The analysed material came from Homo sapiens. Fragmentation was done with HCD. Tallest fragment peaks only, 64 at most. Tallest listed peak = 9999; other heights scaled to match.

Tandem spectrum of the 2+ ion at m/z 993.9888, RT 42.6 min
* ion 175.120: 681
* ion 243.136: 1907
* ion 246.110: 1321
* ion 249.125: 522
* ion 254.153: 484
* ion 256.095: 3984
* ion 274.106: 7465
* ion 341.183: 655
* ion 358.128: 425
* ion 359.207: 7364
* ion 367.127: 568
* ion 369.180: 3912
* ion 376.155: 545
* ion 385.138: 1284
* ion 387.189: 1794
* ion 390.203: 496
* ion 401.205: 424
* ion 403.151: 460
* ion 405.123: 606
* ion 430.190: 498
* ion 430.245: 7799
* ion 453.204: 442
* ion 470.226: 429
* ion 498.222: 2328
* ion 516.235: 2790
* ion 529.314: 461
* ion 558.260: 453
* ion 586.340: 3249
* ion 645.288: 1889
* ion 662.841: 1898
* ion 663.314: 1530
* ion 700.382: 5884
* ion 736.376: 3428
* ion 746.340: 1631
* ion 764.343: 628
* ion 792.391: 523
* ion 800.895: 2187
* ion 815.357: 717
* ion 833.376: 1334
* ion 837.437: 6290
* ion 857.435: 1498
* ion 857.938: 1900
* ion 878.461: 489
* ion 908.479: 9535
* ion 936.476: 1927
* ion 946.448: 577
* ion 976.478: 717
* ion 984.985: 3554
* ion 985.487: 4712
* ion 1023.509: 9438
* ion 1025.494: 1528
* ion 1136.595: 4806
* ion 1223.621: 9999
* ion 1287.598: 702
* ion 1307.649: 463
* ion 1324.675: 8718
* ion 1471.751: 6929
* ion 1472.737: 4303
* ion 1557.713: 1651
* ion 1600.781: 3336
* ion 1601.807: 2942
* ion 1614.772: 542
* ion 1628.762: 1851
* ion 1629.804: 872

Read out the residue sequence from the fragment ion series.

Precursor m/z 993.9888 at 2+ works out to 1985.963 Da neutral mass.

y ions read from the C-terminal end; the starting point is water plus a proton (19.018):
y1 175.120: +156.102 = R
y3 359.207: +184.087 = a gap, perhaps P + S
y4 430.245: +71.038 = A
y5 529.314: +99.069 = V
y6 586.340: +57.026 = G
y7 700.382: +114.042 = N
y8 837.437: +137.055 = H
y9 908.479: +71.042 = A
y10 1023.509: +115.030 = D
y11 1136.595: +113.086 = L/I
y12 1223.621: +87.026 = S
y13 1324.675: +101.054 = T
y14 1471.751: +147.076 = F
y15 1600.781: +129.030 = E
Remaining mass between the last y ion and MH+: 386.19 = a gap, left open

b ladder, read from the N-terminal end, beginning with a proton (1.007):
b(n) 274.106: +273.099 = a gap, perhaps C(+57.02) + L/I, or S + W
b(n) 387.189: +113.083 = L/I
b(n) 516.235: +129.046 = E
b(n) 663.314: +147.079 = F
b(n) 764.343: +101.029 = T
b(n) 1287.598: +523.255 = a gap, left open
b(n) 1557.713: +270.115 = a gap, left open
b(n) 1628.762: +71.049 = A
MH+ - H2O - last b ion: 340.20 = a gap, left open

Reading, N- to C-terminus: [gap 273.099]LEFTSLDAHNGVA[gap 184.087]R (unresolved stretches are given as masses). Any L could be I.

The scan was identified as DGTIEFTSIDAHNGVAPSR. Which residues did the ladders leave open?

Gap 273.099 -> DGT (273.096)
Gap 184.087 -> PS (184.085)
The peptide's calculated mass is 1985.944 Da.

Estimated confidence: secure, 99%
Annotated peaks: 175.120 y1, 243.136 int IE, 246.110 a3, 249.125 int FT, 256.095 b3-H2O, 274.106 b3, 359.207 y3, 369.180 b4-H2O, 387.189 b4, 390.203 int IEF, 401.205 int GTIE, 430.245 y4, 498.222 b5-H2O, 516.235 b5, 529.314 y5, 586.340 y6, 645.288 b6-H2O, 662.841 y13 2+, 663.314 b6, 700.382 y7, 736.376 y14 2+, 746.340 b7-H2O, 764.343 b7, 792.391 y15-NH3 2+, 800.895 y15 2+, 833.376 b8-H2O, 837.437 y8, 857.435 y16 2+, 857.938 y16 2+ iso1, 908.479 y9, 936.476 y18 2+, 946.448 b9-H2O, 984.985 prec-H2O 2+, 985.487 prec-NH3 2+, 1023.509 y10, 1136.595 y11, 1223.621 y12, 1287.598 b12, 1307.649 y13-NH3, 1324.675 y13, 1471.751 y14, 1557.713 b15, 1600.781 y15, 1628.762 b16